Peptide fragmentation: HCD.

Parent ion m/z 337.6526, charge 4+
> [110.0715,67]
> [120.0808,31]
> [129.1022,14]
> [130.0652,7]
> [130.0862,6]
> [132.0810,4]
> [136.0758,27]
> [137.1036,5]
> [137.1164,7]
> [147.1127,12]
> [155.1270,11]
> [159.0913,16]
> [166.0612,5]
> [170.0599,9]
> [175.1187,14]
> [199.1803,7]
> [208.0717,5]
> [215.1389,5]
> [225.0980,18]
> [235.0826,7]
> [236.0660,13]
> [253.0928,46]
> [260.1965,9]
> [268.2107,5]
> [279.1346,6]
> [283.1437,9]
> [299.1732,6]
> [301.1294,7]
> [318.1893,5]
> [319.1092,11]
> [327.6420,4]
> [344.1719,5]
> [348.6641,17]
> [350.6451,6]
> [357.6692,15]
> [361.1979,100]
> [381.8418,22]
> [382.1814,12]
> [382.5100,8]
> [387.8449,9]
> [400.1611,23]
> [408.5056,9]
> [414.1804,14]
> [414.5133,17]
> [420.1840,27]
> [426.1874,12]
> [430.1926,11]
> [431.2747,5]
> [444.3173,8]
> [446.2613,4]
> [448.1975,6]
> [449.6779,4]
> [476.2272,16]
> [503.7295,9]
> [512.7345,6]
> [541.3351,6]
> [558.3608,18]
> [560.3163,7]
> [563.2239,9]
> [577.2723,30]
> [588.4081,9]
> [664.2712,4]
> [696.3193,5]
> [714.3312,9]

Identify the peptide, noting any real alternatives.
ADHFYHTDWR
Estimated confidence: firm
Next best: nothing close

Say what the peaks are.
361.1979 (y2), 110.0715 (imm H), 253.0928 (int(DH)), 120.0808 (imm F), 577.2723 (y4), 136.0758 (imm Y), 400.1611 (int(DHF)), 225.0980 (int(DH-CO)), 348.6641 (y5-H2O++), 476.2272 (y3), 159.0913 (imm W), 357.6692 (y5++), 175.1187 (y1), 426.1874 (y9+++), 430.1926 (y6-H2O++), 387.8449 (y8+++), 714.3312 (y5), 563.2239 (int(DHFY)), 503.7295 (y7-H2O++), 301.1294 (int(YH)), 512.7345 (y7++), 448.1975 (int(HFY)), 344.1719 (y2-NH3), 696.3193 (y5-H2O)

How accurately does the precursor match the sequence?
Referenced to the computed m/z of 337.6521, the error is +1.5 ppm.

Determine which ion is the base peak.
The annotation at m/z 361.1979 is y2, which stands for the last 2 residues (WR), charge 1+.

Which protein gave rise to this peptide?
Nidogen-2 (NID2, Q14112), residues 1325 to 1334.

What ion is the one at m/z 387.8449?
What appears at m/z 387.8449 is y8+++, namely the last 8 residues (HFYHTDWR), charge 3+.